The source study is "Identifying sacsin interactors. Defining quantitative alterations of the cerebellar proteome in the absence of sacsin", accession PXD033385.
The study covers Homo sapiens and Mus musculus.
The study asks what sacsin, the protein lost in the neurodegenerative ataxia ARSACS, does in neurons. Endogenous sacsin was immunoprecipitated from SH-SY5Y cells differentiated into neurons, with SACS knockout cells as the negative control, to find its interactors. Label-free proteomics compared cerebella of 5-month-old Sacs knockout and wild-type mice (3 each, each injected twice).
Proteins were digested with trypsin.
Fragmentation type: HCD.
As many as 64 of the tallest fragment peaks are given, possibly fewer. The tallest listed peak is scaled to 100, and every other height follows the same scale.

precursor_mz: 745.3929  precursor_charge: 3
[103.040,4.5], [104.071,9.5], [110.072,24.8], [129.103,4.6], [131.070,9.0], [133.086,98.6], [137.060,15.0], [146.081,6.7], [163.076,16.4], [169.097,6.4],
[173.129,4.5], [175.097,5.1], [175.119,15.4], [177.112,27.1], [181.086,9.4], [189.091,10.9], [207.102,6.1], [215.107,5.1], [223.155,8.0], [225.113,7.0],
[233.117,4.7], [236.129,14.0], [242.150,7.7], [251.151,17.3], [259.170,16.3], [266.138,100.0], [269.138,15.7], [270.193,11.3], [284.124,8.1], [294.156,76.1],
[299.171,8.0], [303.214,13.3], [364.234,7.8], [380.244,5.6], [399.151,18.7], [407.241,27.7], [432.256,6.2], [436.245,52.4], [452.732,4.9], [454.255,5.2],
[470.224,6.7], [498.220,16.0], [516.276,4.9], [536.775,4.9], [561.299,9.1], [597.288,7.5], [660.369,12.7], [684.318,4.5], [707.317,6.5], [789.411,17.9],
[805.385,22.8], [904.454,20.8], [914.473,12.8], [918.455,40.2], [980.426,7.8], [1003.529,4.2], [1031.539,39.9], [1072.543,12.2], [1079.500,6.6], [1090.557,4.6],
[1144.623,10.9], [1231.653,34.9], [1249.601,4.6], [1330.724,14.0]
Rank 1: [Carbamyl]-LHLPADDVVSIIEEVEEKR (leaning, 75%)
Peak labels: b2 at 294.156; y7 at 918.455; y8 at 1031.539; y10 at 1231.653; b3 at 407.241; immonium H at 110.072; b7 at 805.385; b8 at 904.454; internal PADD at 399.151; y6 at 789.411; internal HL at 251.151; internal PADDV at 498.220; y1 at 175.119; y11 at 1330.724; y2 at 303.214; y16^2 at 914.473; y5 at 660.369; b10-H2O at 1072.543; y9 at 1144.623; y4 at 561.299; internal PAD at 284.124; internal HL-CO at 223.155; internal PADDVV at 597.288; internal PA at 169.097; y3 at 432.256; y8^2 at 516.276; b10-H2O^2 at 536.775; b8^2 at 452.732; b10 at 1090.557; a1 at 129.103; b9 at 1003.529